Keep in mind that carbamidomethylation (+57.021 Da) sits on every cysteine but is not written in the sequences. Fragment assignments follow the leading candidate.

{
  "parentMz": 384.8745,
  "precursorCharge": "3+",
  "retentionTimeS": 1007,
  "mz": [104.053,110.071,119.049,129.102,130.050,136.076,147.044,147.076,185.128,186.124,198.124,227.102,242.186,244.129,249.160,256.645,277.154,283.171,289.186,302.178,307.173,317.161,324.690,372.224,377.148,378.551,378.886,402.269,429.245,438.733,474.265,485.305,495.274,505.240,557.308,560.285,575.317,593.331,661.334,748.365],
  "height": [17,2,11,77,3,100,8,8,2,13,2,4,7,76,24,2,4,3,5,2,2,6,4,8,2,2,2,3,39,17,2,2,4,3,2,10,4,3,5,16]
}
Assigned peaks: 147.076 y1, 244.129 y2, 372.224 y3, 429.245 y4, 560.285 y5, 661.334 y6, 748.365 y7, 438.733 y8++, 495.274 y9++, 277.154 b2, 593.331 b5, 130.050 y1-NH3, 227.102 y2-NH3, 575.317 b5-H2O, 249.160 a2, 186.124 int GK, 242.186 int IK, 377.148 int STMG, 104.053 imm M, 136.076 imm Y
Suggested sequence: YIKSTMGKPQ (confidence 99%)
Precursor error: +0.7 ppm | Cleavages seen: 9 of 9 | Protein match: Large ribosomal subunit protein uL1 (RPL10A, P62906) | Protein positions: 205-214 | Neutral mass: 1151.602 Da | Order not fixed by the main ion series: none

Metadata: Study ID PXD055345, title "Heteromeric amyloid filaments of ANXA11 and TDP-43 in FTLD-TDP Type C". The sample comes from Homo sapiens. Experimental condition: material: prefrontal cortex, sarkosyl-insoluble filament extract; clinical group: FTLD-TDP type C; extract: sarkosyl-insoluble, chymotrypsin digest; fraction: 4. Proteins were subjected to digestion with chymotrypsin. Mass spectrometer Q Exactive Plus, fragmentation HCD.